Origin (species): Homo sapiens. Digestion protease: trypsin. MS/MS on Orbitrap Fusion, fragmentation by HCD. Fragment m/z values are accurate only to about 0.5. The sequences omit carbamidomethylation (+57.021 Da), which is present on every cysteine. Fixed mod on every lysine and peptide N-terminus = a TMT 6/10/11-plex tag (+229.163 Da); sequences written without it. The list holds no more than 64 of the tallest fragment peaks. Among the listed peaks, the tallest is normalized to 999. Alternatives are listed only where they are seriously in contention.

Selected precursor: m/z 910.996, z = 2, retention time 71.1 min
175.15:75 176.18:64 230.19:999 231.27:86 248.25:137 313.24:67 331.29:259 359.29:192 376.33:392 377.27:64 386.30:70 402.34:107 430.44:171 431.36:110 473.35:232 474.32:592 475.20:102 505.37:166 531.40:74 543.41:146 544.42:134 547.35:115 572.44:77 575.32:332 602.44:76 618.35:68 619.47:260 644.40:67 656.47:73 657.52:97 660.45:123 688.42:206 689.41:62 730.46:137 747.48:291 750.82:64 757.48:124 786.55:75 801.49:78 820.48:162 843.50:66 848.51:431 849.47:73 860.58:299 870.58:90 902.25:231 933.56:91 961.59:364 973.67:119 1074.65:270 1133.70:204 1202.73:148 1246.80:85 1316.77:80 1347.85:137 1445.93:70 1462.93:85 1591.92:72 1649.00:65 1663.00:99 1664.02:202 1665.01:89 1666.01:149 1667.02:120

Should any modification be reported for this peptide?
None.

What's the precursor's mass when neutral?
Mass (neutral) 1819.977 Da, computed as (m/z − 1.00728) × 2.

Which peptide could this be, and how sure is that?
EDTICLLQNEK (confidence 99%)

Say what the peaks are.
y1 376.33 | y2 505.37 | y3 619.47 | y4 747.48 | y5 860.58 | y6 973.67 | y7 1133.70 | y8 1246.80 | y9 1347.85 | y10 1462.93 | b1 359.29 | b2 474.32 | b3 575.32 | b4 688.42 | b5 848.51 | b6 961.59 | b7 1074.65 | b8 1202.73 | b9 1316.77 | y3-NH3 602.44 | y4-NH3 730.46 | y5-NH3 843.50 | a1 331.29 | a3 547.35 | a4 660.45 | a5 820.48 | a6 933.56 | precursor-H2O++ 902.25 | y1 13C 377.27 | b2 13C 475.20 | b4 13C 689.41 | b5 13C 849.47

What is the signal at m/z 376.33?
At m/z 376.33 the ion is y1, which denotes the last residue (K), charge 1+.

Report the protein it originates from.
Golgin subfamily A member 3 (GOLGA3, Q08378), residues 765 to 775.

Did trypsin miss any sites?
Missed cleavages: none.